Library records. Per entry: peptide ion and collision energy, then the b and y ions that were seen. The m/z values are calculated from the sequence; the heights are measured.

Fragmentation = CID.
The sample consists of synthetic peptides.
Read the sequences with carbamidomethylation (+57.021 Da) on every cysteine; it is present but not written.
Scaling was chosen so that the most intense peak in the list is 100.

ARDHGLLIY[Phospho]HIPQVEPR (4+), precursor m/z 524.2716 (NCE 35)
175.1190 2 = y1; 228.1455 1 = b2; 240.6193 3 = b4 2+; 255.1452 6 = b7 3+; 269.1300 8 = b5 2+; 272.1717 36 = y2; 325.6721 29 = b6 2+; 343.1725 2 = b3
363.2007 100 = y6 2+; 373.8497 2 = b9 3+; 382.2141 22 = b7 2+; 401.2143 5 = y3; 419.7427 15 = y7 2+; 438.7561 4 = b8 2+; 444.5551 3 = y10 3+; 457.2307 21 = b11 3+
480.2314 10 = b4; 482.2498 15 = y11 3+; 488.2722 2 = y8 2+; 489.5817 3 = b12 3+; 500.2827 19 = y4; 532.2678 9 = b13 3+; 537.2528 7 = b5; 538.9517 1 = y13 3+
560.2710 4 = b9 2+; 565.2906 6 = b14 3+; 584.6379 4 = y14 3+; 608.3049 22 = b15 3+; 609.7870 12 = y9 2+; 622.9802 1 = y15 3+; 628.3413 53 = y5; 650.3369 12 = b6
666.3290 25 = y10 2+; 685.3425 61 = b11 2+; 722.8710 45 = y11 2+; 725.3940 36 = y6; 763.4210 3 = b7; 779.4131 5 = y12 2+; 797.8981 15 = b13 2+; 807.9238 3 = y13 2+
838.4781 3 = y7; 847.4323 6 = b14 2+; 876.5050 2 = b8; 1119.5347 4 = b9

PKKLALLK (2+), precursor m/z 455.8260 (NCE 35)
147.1128 8 = y1; 226.1550 34 = b2; 260.1969 8 = y2; 326.2312 1 = b6 2+; 354.2500 6 = b3; 373.2809 5 = y3; 382.7733 14 = b7 2+; 407.2997 18 = y7 2+
444.3181 17 = y4; 467.3340 4 = b4; 538.3712 5 = b5; 557.4021 29 = y5; 651.4552 14 = b6; 685.4971 100 = y6; 764.5392 41 = b7; 813.5920 12 = y7

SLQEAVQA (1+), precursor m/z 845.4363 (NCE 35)
329.1819 5 = b3; 458.2245 2 = b4; 517.2617 4 = y5; 529.2617 20 = b5; 628.3301 100 = b6; 645.3203 6 = y6; 756.3887 40 = b7